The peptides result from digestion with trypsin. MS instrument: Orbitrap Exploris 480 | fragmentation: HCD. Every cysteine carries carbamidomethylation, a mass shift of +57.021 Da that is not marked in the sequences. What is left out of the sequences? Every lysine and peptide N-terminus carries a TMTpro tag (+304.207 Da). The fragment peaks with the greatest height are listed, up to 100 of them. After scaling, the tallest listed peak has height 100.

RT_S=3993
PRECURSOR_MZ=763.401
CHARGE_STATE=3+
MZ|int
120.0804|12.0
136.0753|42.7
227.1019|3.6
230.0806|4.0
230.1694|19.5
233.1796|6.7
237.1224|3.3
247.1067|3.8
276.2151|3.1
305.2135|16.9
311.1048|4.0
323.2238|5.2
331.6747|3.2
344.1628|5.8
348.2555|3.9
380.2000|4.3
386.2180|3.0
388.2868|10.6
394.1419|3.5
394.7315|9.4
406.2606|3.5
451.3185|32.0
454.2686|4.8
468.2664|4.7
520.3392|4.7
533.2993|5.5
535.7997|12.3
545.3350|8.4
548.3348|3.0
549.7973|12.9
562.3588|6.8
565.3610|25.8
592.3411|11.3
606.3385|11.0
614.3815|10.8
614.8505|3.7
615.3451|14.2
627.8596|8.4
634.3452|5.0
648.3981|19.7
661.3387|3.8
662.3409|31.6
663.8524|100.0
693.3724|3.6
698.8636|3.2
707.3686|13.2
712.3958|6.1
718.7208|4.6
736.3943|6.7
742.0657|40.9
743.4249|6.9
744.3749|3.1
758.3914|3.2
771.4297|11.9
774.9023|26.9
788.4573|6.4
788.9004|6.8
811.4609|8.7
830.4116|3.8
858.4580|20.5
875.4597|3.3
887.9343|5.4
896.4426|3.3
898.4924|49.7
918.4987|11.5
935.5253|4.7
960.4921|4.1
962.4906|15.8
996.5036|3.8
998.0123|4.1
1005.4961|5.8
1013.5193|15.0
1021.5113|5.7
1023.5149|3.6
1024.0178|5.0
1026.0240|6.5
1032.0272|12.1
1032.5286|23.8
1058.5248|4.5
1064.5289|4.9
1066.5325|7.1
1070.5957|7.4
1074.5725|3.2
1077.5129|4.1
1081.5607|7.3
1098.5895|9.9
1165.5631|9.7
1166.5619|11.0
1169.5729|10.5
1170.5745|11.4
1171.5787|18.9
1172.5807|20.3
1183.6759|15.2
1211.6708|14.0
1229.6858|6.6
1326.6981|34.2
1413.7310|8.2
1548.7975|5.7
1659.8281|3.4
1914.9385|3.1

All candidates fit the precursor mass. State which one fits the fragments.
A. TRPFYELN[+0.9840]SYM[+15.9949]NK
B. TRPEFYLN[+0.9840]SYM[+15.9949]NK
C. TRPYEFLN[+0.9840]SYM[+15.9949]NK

TRPEFYLN[+0.9840]SYM[+15.9949]NK, choice B. The b and y ions that match come to 17 for A, 21 for B and 17 for C.

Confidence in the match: 99%
Fragment matches: 451.3185: y1 | 565.3610: y2 | 712.3958: y3 | 875.4597: y4 | 962.4906: y5 | 1077.5129: y6 | 406.2606: b1 | 562.3588: b2 | 788.4573: b4 | 394.7315: b4^2 | 935.5253: b5 | 468.2664: b5^2 | 1098.5895: b6 | 549.7973: b6^2 | 1211.6708: b7 | 606.3385: b7^2 | 1326.6981: b8 | 663.8524: b8^2 | 1413.7310: b9 | 707.3686: b9^2 | 788.9004: b10^2 | 548.3348: y2-17 | 648.3981: y3-64 | 811.4609: y4-64 | 898.4924: y5-64 | 1013.5193: y6-64 | 1172.5807: y7-18 | 545.3350: b2-17 | 771.4297: b4-17 | 386.2180: b4-17^2 | 918.4987: b5-17 | 1081.5607: b6-17 | 1659.8281: b11-64 | 1070.5957: a6 | 1183.6759: a7 | 742.0657: precursor-64^3 | 227.1019: internal PE | 311.1048: internal YM[+15.9949] | 120.0804: immonium F | 136.0753: immonium Y | 305.2135: whole tag